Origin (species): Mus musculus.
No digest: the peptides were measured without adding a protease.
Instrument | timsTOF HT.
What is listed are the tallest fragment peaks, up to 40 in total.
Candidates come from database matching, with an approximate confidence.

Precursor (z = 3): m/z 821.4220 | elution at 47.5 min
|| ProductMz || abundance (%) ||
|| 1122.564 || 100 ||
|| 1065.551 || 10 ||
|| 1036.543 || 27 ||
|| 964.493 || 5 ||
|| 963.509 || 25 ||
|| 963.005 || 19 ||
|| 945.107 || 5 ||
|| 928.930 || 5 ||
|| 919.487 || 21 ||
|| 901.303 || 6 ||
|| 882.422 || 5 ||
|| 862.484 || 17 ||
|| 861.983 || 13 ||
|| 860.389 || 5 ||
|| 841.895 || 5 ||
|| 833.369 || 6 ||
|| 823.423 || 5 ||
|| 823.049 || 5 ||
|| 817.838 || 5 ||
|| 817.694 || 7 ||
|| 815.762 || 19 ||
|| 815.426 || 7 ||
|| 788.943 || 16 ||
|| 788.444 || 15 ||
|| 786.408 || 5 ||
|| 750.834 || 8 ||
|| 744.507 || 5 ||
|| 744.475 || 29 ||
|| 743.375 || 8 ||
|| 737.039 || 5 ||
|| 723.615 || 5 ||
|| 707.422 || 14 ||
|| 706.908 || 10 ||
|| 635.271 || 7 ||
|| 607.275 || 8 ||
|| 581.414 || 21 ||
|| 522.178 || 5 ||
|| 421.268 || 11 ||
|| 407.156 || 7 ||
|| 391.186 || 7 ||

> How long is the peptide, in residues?
20 residues.

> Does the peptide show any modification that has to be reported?
Modifications to report: none.

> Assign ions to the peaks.
391.186 y4 | 581.414 b5 | 744.475 b6 +Y | 421.268 b7++ +P | 706.908 b11++ | 788.444 b12++ +Y | 861.983 b13++ +F | 919.487 b14++ +D | 963.005 b15++ +S | 1036.543 b16++ +F | 1122.564 b18++ +GD | 607.275 y6-H2O | 815.426 prec-H2O+++ | 407.156 DSFG internal | 788.943 b12++ iso1 | 815.762 prec-H2O+++ iso1 | 862.484 b13++ iso1 | 963.509 b15++ iso1

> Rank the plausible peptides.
{"RLLVVYPWTQRYFDSFGDLS": "very high"}

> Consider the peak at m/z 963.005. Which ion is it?
m/z: 963.005 | Ion: b15++ | Description: the first 15 residues (RLLVVYPWTQRYFDS), charge 2+

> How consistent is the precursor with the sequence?
Since the calculated m/z is 821.4216, the error works out to +0.5 ppm.